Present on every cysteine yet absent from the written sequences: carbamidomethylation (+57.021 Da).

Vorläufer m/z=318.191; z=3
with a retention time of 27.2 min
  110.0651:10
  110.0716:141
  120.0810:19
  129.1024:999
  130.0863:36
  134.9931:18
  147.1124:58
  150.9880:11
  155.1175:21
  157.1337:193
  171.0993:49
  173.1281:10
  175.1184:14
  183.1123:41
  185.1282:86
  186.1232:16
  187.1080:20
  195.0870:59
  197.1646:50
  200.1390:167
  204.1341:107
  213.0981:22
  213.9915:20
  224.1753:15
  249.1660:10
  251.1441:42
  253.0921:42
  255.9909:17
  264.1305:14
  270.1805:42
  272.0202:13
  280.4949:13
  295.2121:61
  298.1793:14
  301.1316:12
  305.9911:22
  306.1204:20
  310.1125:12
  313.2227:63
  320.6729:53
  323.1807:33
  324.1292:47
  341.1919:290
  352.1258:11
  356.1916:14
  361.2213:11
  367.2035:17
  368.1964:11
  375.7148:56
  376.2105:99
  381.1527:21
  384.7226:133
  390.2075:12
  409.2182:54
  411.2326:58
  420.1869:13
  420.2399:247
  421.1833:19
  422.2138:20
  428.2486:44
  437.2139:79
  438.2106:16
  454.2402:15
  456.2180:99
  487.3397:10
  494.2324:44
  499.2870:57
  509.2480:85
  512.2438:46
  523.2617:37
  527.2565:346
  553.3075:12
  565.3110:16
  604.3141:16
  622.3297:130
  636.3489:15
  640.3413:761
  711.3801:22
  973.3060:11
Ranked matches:
1. LAKLADHGK, high, 99%
Formula: C42H73N13O12
Monoisotopic mass: 951.5502 Da
Backbone bonds with an ion: 8 of 8
Protein: 5'-nucleotidase domain-containing protein 3 (NT5DC3, Q86UY8)
Protein positions: 285-293
Stretches of unproven order: none
Labelled peaks:
m/z 129.1024: y1-H2O
m/z 640.3413: y6
m/z 527.2565: y5
m/z 341.1919: y3
m/z 420.2399: y8++
m/z 157.1337: a2
m/z 200.1390: internal AK
m/z 110.0716: Imm-H
m/z 384.7226: y7++
m/z 622.3297: y6-H2O
m/z 204.1341: y2
m/z 376.2105: y7-NH3++
m/z 456.2180: y4
m/z 185.1282: b2
m/z 509.2480: y5-H2O
m/z 437.2139: internal LADH
m/z 313.2227: b3
m/z 295.2121: b3-H2O
m/z 195.0870: internal HG
m/z 147.1124: y1
m/z 411.2326: y8-H2O++
m/z 375.7148: y7-H2O++
m/z 320.6729: y6++
m/z 171.0993: y3++
m/z 324.1292: internal ADH
m/z 428.2486: internal KLAD
m/z 253.0921: internal DH
m/z 130.0863: y1-NH3
m/z 323.1807: y3-H2O
m/z 381.1527: internal ADHG
m/z 187.1080: y2-NH3
m/z 186.1232: y2-H2O
m/z 438.2106: y4-H2O
m/z 298.1793: b6-NH3++
m/z 264.1305: y5++
m/z 280.4949: y8+++
m/z 310.1125: internal DHG

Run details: The analysed material came from Homo sapiens. Ion dissociation was performed by HCD.